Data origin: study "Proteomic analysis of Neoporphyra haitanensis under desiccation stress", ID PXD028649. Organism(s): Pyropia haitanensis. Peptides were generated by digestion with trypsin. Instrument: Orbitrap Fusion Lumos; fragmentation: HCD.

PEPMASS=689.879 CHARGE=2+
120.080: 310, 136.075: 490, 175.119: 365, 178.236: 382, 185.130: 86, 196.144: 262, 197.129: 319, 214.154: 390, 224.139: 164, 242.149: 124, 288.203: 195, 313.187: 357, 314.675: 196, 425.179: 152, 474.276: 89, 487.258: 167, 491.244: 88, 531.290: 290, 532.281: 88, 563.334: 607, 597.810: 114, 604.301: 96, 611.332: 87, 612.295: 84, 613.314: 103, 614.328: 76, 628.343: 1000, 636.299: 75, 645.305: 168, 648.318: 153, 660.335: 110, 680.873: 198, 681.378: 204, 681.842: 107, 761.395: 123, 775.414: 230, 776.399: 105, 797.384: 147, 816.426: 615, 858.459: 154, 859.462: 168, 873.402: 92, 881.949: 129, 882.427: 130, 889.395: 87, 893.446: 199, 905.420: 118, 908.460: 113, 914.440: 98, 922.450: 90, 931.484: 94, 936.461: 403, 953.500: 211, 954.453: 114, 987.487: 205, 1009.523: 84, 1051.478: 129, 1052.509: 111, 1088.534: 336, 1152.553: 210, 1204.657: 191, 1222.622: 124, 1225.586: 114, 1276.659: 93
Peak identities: none made
Match: no peptide assigned